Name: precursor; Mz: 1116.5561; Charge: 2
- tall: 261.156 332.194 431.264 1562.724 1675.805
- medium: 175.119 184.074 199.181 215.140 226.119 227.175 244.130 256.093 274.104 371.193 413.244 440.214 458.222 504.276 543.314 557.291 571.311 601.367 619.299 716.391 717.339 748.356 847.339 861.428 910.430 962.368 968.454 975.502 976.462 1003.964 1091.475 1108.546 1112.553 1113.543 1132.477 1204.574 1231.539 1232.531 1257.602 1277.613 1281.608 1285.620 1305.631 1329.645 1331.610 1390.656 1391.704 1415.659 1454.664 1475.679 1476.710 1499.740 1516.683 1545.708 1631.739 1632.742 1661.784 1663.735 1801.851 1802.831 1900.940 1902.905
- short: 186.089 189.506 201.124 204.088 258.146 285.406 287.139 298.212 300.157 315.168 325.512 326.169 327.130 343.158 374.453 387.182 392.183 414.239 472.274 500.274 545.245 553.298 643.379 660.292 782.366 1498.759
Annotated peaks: 261.16 -> y2 | 332.19 -> y3 | 431.26 -> y4 | 601.37 -> y6 | 716.39 -> y7 | 975.50 -> y9 | 1112.55 -> y10 | 1475.68 -> y13 | 1562.72 -> y14 | 1661.78 -> y15 | 910.43 -> y17^2+ | 227.18 -> b2 | 298.21 -> b3 | 413.24 -> b4 | 500.27 -> b5 | 571.31 -> b6 | 1257.60 -> b12 | 1516.68 -> b14 | 1631.74 -> b15 | 1801.85 -> b17 | 1900.94 -> b18 | 244.13 -> y2-NH3 | 315.17 -> y3-NH3 | 414.24 -> y4-NH3 | 1545.71 -> y14-NH3 | 1802.83 -> y17-NH3 | 553.30 -> b6-H2O | 199.18 -> a2 | 472.27 -> a5 | 543.31 -> a6 | 256.09 -> internal ADS-H2O | 258.15 -> internal SAV | 274.10 -> internal ADS | 300.16 -> internal LAD | 1632.74 -> b15 iso1
Assignment: LLADSAVSFTDHC[Carbamidomethyl]VDGIVANK
P(correct): 99%
Modifications: carbamidomethylation on C13
Formula: C96H154N26O33S
Theoretical neutral mass: 2231.0892 Da
Precursor mass error: +3.8 ppm
Intensity explained: 45%
Cleavages seen: 14 of 20
Neutral mass: 2231.098 Da
Order taken from the database: F9-D11, C13-V14, G16-I17, N20-K21

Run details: Proteins were proteolysed with trypsin. MS/MS fragmentation: HCD.